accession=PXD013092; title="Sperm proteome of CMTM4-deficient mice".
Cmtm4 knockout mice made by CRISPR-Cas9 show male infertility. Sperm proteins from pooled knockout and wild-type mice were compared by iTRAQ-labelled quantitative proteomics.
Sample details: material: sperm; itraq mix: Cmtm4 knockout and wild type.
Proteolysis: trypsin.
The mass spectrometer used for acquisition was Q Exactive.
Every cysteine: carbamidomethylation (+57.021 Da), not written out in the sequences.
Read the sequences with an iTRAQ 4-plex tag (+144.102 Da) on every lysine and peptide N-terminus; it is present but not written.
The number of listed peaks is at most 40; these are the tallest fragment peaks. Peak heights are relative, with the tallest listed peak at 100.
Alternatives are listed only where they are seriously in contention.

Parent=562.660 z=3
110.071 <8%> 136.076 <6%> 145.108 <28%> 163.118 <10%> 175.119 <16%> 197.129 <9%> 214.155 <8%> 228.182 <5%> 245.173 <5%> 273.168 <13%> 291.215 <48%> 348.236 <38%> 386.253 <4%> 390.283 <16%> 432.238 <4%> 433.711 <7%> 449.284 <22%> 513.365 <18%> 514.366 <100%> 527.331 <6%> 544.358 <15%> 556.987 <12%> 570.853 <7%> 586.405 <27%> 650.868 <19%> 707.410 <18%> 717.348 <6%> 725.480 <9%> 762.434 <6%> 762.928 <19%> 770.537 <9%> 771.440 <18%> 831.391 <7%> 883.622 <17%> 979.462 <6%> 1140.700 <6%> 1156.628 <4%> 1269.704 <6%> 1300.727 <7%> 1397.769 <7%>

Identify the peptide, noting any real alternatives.
QLCGNNIRPVVK
P(correct): 99%
Lower-ranked matches: none

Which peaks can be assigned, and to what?
291.215,y1 +K
390.283,y2 +V
586.405,y4 +PV
1140.700,y9
570.853,y9²⁺
1300.727,y10 +C
650.868,y10²⁺
707.410,y11²⁺ +L
273.168,b1 +Q
386.253,b2 +L
717.348,b5 +CGN
831.391,b6 +N
725.480,y5-NH3
245.173,a1
556.987,prec-NH3³⁺
145.108,cleaved tag